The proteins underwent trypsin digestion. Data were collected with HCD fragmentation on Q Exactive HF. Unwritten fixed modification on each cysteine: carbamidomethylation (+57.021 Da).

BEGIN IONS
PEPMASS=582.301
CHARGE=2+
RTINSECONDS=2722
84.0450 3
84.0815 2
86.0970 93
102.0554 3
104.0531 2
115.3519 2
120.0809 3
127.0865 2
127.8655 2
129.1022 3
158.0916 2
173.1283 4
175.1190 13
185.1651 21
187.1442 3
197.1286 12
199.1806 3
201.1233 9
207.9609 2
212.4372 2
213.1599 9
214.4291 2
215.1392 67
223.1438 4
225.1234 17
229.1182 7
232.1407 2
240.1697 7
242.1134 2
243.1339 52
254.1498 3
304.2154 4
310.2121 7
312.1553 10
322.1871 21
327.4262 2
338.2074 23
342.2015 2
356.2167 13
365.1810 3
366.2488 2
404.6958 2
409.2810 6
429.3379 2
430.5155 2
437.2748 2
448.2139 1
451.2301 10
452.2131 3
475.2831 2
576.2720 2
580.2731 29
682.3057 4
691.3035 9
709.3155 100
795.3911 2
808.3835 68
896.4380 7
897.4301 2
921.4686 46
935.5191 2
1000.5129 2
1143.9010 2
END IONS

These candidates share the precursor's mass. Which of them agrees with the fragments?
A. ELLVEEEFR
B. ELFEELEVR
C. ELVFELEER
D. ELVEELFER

(A)
Matched ions (b and y): 10 for A, 3 for B, 4 for C and 5 for D.

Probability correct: 99%
Fragment ions:
mz,ion
175.1190,y1 +R
322.1871,y2 +F
451.2301,y3 +E
580.2731,y4 +E
709.3155,y5 +E
808.3835,y6 +V
404.6958,y6++
921.4686,y7 +L
243.1339,b2 +EL
356.2167,b3 +L
158.0916,y1-NH3
691.3035,y5-H2O
225.1234,b2-H2O
338.2074,b3-H2O
437.2748,b4-H2O
102.0554,a1
215.1392,a2
185.1651,int LV-CO
201.1233,int VE-CO
213.1599,int LV
229.1182,int VE
342.2015,int LVE
84.0450,immonium E-H2O
86.0970,immonium L/I
120.0809,immonium F